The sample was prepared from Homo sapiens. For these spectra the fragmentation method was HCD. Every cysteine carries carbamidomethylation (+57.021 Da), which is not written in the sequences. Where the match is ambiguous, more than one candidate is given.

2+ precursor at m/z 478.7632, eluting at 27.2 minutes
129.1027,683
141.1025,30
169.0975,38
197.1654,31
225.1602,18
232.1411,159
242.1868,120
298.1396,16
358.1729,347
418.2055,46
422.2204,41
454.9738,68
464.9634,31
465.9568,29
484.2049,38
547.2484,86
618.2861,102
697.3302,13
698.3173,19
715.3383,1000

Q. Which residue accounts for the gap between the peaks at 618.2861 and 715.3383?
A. The spacing comes out at 97.0522. That corresponds to proline (P), residue mass 97.0528.

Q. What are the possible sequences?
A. {"LKPAEADGR": 0.99}

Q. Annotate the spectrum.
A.
141.1025: internal PA-CO
169.0975: internal PA
225.1602: b2-NH3+
232.1411: y2+
242.1868: b2+
298.1396: internal PAE
358.1729: y7++
418.2055: y4+
422.2204: y8++
484.2049: internal PAEAD
547.2484: y5+
618.2861: y6+
697.3302: y7-H2O+
698.3173: y7-NH3+
715.3383: y7+